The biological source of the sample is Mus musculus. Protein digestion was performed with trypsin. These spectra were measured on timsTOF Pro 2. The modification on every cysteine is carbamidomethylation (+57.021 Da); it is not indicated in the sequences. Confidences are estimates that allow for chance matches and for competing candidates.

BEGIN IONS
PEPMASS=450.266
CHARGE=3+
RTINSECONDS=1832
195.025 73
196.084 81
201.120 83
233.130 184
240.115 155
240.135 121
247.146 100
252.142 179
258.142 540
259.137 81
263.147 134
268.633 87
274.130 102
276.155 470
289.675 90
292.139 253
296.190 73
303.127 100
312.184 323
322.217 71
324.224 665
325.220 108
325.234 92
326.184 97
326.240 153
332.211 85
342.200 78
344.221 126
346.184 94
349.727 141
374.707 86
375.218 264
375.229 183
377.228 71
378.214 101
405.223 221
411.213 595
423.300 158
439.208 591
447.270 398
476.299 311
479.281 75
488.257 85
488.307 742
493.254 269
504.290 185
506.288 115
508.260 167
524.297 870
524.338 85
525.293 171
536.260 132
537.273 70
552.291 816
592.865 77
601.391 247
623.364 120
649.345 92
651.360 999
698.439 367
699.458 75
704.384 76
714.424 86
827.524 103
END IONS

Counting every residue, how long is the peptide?
Peptide length = 12 residues.

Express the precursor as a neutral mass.
Take the m/z, subtract 1.00728, multiply what remains by 3, and you get 1347.776 Da.

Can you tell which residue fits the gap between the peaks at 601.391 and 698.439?
The gap comes to 97.048. The residue that fits is proline (P), residue mass 97.053.

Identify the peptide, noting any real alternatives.
  FGPHLVPILVEK (secure)

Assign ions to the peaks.
276.155 y2, 488.307 y4, 601.391 y5, 698.439 y6, 349.727 y6^2, 439.208 b4, 552.291 b5, 651.360 b6, 326.184 b6^2, 374.707 b7^2, 258.142 y2-18, 411.213 a4, 524.297 a5, 623.364 a6, 292.139 internal-GPH, 326.240 internal-ILV, 342.200 internal-LVE, 405.223 internal-GPHL, 447.270 internal-PHLV